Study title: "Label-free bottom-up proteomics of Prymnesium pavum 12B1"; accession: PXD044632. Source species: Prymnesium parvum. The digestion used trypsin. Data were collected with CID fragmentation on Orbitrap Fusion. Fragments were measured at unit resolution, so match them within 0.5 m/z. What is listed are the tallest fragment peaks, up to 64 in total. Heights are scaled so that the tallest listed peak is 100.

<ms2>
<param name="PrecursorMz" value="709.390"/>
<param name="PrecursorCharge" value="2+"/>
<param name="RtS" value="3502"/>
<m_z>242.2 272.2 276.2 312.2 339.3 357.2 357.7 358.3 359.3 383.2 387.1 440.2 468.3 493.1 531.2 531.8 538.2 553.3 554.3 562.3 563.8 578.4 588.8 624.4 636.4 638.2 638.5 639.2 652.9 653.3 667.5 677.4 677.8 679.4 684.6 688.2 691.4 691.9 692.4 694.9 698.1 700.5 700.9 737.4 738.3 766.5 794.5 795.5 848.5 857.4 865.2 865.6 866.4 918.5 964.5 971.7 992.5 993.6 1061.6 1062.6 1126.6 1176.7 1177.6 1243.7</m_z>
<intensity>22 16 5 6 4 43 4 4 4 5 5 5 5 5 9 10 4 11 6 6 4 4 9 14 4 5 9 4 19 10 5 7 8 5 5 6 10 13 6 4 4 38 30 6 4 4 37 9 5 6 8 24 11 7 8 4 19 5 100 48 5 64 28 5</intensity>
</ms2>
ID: IKDPVAGTNFVTR, firm, 99%
Modifications: none; Chemical formula: C63H104N18O19; Theoretical neutral mass: 1416.7725 Da; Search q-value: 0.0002; Organism: Prymnesium parvum; Measured neutral mass: 1416.765 Da; Order not shown by the fragments: N9-V11
Peak identities: 276.2 (y(2)) | 636.4 (y(5)) | 737.4 (y(6)) | 794.5 (y(7)) | 865.6 (y(8)) | 964.5 (y(9)) | 1061.6 (y(10)) | 531.2 (y(10)^2) | 1176.7 (y(11)) | 588.8 (y(11)^2) | 652.9 (y(12)^2) | 242.2 (b(2)) | 357.2 (b(3)) | 553.3 (b(5)) | 624.4 (b(6)) | 1243.7 (b(12)) | 848.5 (y(8)-NH3) | 339.3 (b(3)-H2O) | 700.5 (precursor-H2O^2) | 795.5 (y(7) M+1) | 866.4 (y(8) M+1) | 1062.6 (y(10) M+1) | 1177.6 (y(11) M+1)